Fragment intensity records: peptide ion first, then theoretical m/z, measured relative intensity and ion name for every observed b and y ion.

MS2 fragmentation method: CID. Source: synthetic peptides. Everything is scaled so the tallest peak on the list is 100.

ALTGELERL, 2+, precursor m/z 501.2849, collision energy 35
185.128	21	b(2)
286.176	23	b(3)
288.203	21	y(2)
343.198	4	b(4)
358.701	2	y(6)(2+)
409.224	100	y(7)(2+)
417.246	24	y(3)
435.738	84	b(8)(2+)
465.766	8	y(8)(2+)
472.240	20	b(5)
530.330	30	y(4)
585.324	15	b(6)
659.372	11	y(5)
714.367	10	b(7)
716.394	41	y(6)
817.441	78	y(7)
870.468	21	b(8)

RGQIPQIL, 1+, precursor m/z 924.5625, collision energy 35
342.188	27	b(3)
455.272	53	b(4)
470.297	100	y(4)
552.325	18	b(5)
583.381	8	y(5)
680.384	80	b(6)
768.461	8	y(7)
793.468	86	b(7)

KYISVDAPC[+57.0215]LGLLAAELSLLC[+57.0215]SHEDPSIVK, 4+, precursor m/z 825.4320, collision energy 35
405.250	2	b(3)
446.297	2	y(4)
462.743	1	y(8)(2+)
506.259	3	y(9)(2+)
517.752	2	b(9)(2+)
533.280	1	y(14)(3+)
543.350	14	y(5)
574.294	5	b(10)(2+)
586.274	23	y(10)(2+)
591.350	3	b(5)
599.973	2	y(16)(3+)
602.805	5	b(11)(2+)
623.652	2	y(17)(3+)
642.816	26	y(11)(2+)
658.377	5	y(6)
659.347	15	b(12)(2+)
661.347	7	y(18)(3+)
699.042	4	y(19)(3+)
699.358	33	y(12)(2+)
706.377	4	b(6)
715.889	23	b(13)(2+)
718.049	3	y(20)(3+)
742.874	37	y(13)(2+)
751.408	20	b(14)(2+)
755.743	4	y(21)(3+)
777.414	16	b(7)
787.420	15	y(7)
799.416	31	y(14)(2+)
809.087	4	y(22)(3+)
841.438	13	y(23)(3+)
851.448	10	b(16)(2+)
863.938	41	y(15)(2+)
865.117	21	y(24)(3+)
874.467	9	b(8)
881.117	5	b(24)(3+)
899.456	86	y(16)(2+)
903.459	2	y(25)(3+)
907.990	15	b(17)(2+)
924.479	4	y(8)
934.975	100	y(17)(2+)
936.482	44	y(26)(3+)
951.506	11	b(18)(2+)
965.493	3	y(27)(3+)
980.821	2	b(27)(3+)
991.517	43	y(18)(2+)
1003.188	2	y(28)(3+)
1008.048	5	b(19)(2+)
1011.511	2	y(9)
1018.516	4	b(28)(3+)
1034.498	4	b(9)
1048.059	9	y(19)(2+)
1051.538	3	b(29)(3+)
1057.542	4	y(29)(3+)
1064.590	7	b(20)(2+)
1076.570	31	y(20)(2+)
1133.112	4	y(21)(2+)
1144.605	1	b(21)(2+)
1147.582	4	b(10)
1171.541	2	y(10)
1188.121	3	b(22)(2+)
1204.603	5	b(11)
1213.127	1	y(22)(2+)
1256.651	2	b(23)(2+)
1261.653	3	y(23)(2+)
1317.687	3	b(12)

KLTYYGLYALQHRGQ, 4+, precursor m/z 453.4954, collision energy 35
147.076	1	y(1)
324.839	17	y(8)(3+)
335.184	5	b(5)(2+)
343.234	2	b(3)
362.533	10	y(9)(3+)
363.695	9	b(6)(2+)
369.704	3	y(6)(2+)
381.540	19	y(10)(3+)
405.222	20	y(7)(2+)
420.237	16	b(7)(2+)
435.895	19	y(11)(3+)
486.754	100	y(8)(2+)
490.249	2	y(12)(3+)
501.768	3	b(8)(2+)
506.297	24	b(4)
523.932	1	y(13)(3+)
543.296	23	y(9)(2+)
561.626	3	y(14)(3+)
571.807	80	y(10)(2+)
653.339	4	y(11)(2+)
669.361	6	b(5)
726.382	19	b(6)
839.466	5	b(7)